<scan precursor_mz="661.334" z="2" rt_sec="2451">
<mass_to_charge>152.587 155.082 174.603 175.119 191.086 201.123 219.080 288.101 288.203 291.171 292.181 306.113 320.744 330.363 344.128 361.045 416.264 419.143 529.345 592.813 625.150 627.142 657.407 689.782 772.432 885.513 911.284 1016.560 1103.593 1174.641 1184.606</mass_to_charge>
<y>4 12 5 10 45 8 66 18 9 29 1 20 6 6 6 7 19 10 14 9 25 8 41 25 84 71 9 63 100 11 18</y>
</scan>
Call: M[+15.9949]ASMIDQLQLR
Estimated confidence: 0.99
PTMs: oxidation on M1
Theoretical neutral mass: 1320.6530 Da
Matched intensity: 78%
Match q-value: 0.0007
Species: Arabidopsis thaliana
Peak labels: 175.119 y1; 288.203 y2; 416.264 y3; 529.345 y4; 657.407 y5; 772.432 y6; 885.513 y7; 1016.560 y8; 1103.593 y9; 1174.641 y10; 219.080 b2; 306.113 b3; 155.082 b2-CH4SO; 288.101 b3-H2O; 419.143 b4-H2O; 191.086 a2

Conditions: Biological source: Arabidopsis thaliana. Digest: trypsin.